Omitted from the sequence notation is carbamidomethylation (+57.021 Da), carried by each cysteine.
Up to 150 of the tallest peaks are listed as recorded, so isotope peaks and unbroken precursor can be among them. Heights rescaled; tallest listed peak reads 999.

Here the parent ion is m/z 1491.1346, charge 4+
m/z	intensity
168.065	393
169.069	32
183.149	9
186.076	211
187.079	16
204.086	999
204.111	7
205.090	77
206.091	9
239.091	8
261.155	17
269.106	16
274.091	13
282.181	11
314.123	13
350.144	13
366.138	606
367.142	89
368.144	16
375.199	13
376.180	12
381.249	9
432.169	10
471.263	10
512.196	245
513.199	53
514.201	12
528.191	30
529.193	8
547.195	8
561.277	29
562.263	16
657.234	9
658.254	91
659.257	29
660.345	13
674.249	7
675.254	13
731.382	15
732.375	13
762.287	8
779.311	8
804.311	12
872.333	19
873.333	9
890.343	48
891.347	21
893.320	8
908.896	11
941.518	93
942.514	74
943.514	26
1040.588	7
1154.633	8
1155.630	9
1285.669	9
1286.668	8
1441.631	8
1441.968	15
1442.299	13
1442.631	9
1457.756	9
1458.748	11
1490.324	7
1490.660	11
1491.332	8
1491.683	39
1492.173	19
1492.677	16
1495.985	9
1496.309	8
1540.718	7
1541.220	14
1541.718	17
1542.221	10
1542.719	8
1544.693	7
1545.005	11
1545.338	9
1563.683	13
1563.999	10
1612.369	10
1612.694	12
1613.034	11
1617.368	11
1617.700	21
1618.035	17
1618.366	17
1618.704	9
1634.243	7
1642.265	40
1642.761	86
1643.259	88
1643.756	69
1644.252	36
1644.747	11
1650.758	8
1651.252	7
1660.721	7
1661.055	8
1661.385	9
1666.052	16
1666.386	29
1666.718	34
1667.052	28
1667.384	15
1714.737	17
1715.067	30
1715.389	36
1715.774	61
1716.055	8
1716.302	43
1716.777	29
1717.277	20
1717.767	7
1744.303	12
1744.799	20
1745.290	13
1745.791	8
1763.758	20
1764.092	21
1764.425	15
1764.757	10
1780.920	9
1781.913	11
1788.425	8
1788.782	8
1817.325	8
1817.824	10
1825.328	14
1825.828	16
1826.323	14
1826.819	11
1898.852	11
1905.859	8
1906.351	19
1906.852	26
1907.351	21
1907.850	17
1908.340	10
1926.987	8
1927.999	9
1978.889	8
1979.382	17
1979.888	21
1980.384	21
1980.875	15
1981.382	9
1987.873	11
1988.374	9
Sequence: no confident match
Precursor neutral mass: 5960.509 Da

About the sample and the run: Enzymatic digestion was performed using trypsin. Fragmentation was done with HCD.